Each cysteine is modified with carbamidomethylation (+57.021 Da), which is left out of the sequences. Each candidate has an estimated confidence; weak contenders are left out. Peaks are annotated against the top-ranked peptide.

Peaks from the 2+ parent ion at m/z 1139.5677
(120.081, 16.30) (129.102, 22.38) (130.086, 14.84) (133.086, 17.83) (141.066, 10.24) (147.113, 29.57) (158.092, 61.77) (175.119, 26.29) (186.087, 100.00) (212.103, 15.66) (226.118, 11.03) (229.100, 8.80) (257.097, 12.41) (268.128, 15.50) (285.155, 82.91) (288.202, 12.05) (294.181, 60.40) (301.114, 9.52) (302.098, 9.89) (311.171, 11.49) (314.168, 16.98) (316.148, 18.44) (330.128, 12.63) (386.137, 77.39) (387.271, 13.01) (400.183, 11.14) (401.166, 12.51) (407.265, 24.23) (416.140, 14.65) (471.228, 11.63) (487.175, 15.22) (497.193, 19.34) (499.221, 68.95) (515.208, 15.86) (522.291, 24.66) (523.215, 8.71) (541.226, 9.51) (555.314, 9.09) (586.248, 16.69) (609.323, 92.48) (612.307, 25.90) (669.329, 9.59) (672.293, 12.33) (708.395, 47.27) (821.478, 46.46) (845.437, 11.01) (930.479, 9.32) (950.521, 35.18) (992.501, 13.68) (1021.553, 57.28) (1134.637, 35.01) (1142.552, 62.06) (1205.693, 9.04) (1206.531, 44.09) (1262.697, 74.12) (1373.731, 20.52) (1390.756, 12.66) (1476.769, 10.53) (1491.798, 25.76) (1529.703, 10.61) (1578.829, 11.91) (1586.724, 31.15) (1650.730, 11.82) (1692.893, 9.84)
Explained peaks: 186.087 = b2, 609.323 = y5, 285.155 = b3, 1262.697 = y12, 158.092 = a2, 294.181 = y2, 1021.553 = y9, 708.395 = y6, 821.478 = y7, 950.521 = y8, 1134.637 = y10, 147.113 = y1, 1491.798 = y14, 522.291 = y4, 407.265 = y3, 129.102 = y1-H2O, 1373.731 = y13-NH3, 497.193 = b5-H2O, 316.148 = int. SDI, 314.168 = int. LAE, 586.248 = b6, 120.081 = imm F, 515.208 = b5, 268.128 = b3-NH3, 130.086 = y1-NH3, 416.140 = int. DDAN, 1390.756 = y13, 330.128 = int. VDD, 401.166 = int. AVDD, 1578.829 = y15, 400.183 = b4, 302.098 = int. DDA, 1692.893 = y16, 301.114 = int. DAN
Match: NAVDDANSTQGALAELVSDIFK
Match confidence: 0.99
Modified residues: none | Error: +3.7 ppm | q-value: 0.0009 | Measured neutral mass: 2277.121 Da | Specificity: one end was not made by the enzyme

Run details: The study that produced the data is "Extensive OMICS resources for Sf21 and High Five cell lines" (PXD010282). Organisms in this study: Spodoptera frugiperda and Trichoplusia ni. Sample conditions: strain: Sf21; material: cells; extract: tryptic peptides, high pH reversed-phase prefractionated; method: MaxQuant Andromeda peak list, HCD FTMS. The proteins were cleaved with trypsin. Fragment m/z values are singly charged equivalents where a charge could be assigned, and as recorded otherwise.